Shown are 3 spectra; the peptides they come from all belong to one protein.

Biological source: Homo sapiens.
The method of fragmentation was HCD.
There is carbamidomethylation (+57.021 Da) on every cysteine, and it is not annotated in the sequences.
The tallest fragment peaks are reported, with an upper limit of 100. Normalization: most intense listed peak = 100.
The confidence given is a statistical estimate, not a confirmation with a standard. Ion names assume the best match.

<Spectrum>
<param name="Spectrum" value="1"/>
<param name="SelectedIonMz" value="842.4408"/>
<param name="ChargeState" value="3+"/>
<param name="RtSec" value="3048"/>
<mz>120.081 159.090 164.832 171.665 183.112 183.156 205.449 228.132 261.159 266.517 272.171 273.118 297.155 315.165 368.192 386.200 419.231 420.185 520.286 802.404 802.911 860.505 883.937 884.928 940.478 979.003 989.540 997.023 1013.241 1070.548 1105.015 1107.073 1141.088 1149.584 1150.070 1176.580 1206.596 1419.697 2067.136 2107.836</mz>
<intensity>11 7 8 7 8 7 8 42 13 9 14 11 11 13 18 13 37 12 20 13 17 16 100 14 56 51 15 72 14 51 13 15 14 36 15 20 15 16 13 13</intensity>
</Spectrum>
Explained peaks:
mz,ion
272.17,y2 +PR
520.29,y4 +TF
860.51,y7 +NLI
989.54,y8 +E
802.40,y14 2+
883.94,y15 2+ +Y
940.48,y16 2+ +I
997.02,y17 2+ +L
1070.55,y18 2+ +F
1149.58,y20 2+ +SA
1206.60,y21 2+ +N
228.13,b2 +IN
315.17,b3 +S
386.20,b4 +A
1141.09,y20-NH3 2+
297.16,b3-H2O
368.19,b4-H2O
261.16,internal FL
273.12,internal NSA
419.23,internal SAFL
420.19,internal NSAF
120.08,immonium F
802.91,y14 2+ M+1
ID: INSAFLIYNAADDKENLITFPR 0.99

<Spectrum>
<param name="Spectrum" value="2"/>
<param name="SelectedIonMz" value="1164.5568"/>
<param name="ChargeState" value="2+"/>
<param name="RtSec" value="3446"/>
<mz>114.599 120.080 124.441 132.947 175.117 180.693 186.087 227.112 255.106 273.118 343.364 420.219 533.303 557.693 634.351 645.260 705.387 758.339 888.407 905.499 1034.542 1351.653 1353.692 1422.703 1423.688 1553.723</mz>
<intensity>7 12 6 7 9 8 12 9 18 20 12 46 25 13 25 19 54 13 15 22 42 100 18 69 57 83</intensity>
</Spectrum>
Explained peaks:
mz,ion
175.12,y1 +R
420.22,y4 +SAS
533.30,y5 +I
634.35,y6 +T
705.39,y7 +A
905.50,y9 +TV
1034.54,y10 +E
1351.65,y12 +WM
1422.70,y13 +A
1553.72,y14 +M
273.12,b3 +GNT
255.11,b3-H2O
645.26,b7-NH3
758.34,b8-NH3
888.41,b9-H2O
186.09,internal GQ
120.08,immonium F
ID: GNTFGGQIMAWMETVATISASR 0.99

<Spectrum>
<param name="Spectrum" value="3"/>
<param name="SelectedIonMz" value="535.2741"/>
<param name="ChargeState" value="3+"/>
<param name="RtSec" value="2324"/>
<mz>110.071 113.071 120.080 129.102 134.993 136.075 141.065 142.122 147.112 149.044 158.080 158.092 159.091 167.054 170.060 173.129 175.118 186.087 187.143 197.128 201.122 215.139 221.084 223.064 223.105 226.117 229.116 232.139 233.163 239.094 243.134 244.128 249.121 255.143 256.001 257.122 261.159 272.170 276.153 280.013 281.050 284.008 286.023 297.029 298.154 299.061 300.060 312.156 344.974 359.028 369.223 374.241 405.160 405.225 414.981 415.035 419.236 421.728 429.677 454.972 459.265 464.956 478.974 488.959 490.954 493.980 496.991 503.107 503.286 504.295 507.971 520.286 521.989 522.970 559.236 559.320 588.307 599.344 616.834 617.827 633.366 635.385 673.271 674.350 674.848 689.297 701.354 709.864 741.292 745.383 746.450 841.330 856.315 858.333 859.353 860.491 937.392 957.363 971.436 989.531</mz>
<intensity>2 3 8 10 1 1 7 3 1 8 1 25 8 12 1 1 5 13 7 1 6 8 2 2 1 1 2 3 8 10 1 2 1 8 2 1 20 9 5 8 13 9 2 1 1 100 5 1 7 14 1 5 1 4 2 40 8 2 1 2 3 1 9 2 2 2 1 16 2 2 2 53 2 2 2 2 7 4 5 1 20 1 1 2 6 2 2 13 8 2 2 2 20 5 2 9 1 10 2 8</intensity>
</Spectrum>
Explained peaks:
mz,ion
175.12,y1 +R
272.17,y2 +P
419.24,y3 +F
520.29,y4 +T
633.37,y5 +I
746.45,y6 +L
860.49,y7 +N
989.53,y8 +E
559.32,y9 2+ +K
616.83,y10 2+ +D
674.35,y11 2+ +D
709.86,y12 2+ +A
745.38,y13 2+ +A
186.09,b2 +NA
257.12,b3 +A
429.68,b8 2+
971.44,b9 +L
255.14,y2-NH3
701.35,y12-NH3 2+
841.33,b8-NH3
158.09,a2
120.08,immonium F
ID: NAADDKENLITFPR 0.99

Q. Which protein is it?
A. Acetyl-coenzyme A thioesterase (ACOT12, Q8WYK0).

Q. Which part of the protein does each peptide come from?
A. GNTFGGQIMAWMETVATISASR (198-219), INSAFLIYNAADDKENLITFPR (281-302), NAADDKENLITFPR (289-302).

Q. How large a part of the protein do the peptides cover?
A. Coverage by residue: 44 of 555 (8%).